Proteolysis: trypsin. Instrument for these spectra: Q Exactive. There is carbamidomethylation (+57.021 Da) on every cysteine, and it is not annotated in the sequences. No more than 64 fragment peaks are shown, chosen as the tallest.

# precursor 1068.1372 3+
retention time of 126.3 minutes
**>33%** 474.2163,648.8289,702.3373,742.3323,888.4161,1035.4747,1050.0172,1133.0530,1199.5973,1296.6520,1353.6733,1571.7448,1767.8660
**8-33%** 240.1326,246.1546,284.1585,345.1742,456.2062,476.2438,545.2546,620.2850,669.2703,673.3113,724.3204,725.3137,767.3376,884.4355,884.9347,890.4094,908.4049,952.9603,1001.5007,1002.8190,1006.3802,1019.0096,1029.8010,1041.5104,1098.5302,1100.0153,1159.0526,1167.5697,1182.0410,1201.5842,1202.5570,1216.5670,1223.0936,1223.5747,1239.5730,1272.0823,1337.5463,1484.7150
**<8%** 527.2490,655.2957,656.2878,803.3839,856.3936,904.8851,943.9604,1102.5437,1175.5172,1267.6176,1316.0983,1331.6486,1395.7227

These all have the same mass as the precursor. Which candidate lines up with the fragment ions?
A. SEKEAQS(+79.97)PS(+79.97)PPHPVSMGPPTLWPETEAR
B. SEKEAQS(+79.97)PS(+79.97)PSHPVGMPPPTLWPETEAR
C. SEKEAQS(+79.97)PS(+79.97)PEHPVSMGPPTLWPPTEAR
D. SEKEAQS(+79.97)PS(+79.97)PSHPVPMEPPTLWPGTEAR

A
For the b and y ions, the match counts are 21 for A, 15 for B, 9 for C and 11 for D.

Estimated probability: 99%
Fragment ions: y2+ = 246.15; y4+ = 476.24; y6+ = 702.34; y7+ = 888.42; y8+ = 1001.50; y9+ = 1102.54; y10+ = 1199.60; y11+ = 1296.65; y11++ = 648.83; y12+ = 1353.67; y13+ = 1484.72; y14+ = 1571.74; y16+ = 1767.87; y16++ = 884.44; y17++ = 952.96; y19++ = 1050.02; y21++ = 1182.04; b3+ = 345.17; b4+ = 474.22; b5+ = 545.25; b6+ = 673.31; y17-H2O++ = 943.96; y19-NH3++ = 1041.51; y21-H3PO4++ = 1133.05; y24-H3PO4++ = 1316.10; b4-H2O+ = 456.21; b6-H2O+ = 655.30; b6-NH3+ = 656.29; b7-H3PO4+ = 742.33; b9-H3PO4+ = 1006.38; b12-H3PO4+ = 1337.55; b12-H3PO4++ = 669.27; b14-H3PO4++ = 767.34; b17-H3PO4++ = 904.89; p-H3PO4+++ = 1035.47; int PVS = 284.16; y16++ iso1 = 884.93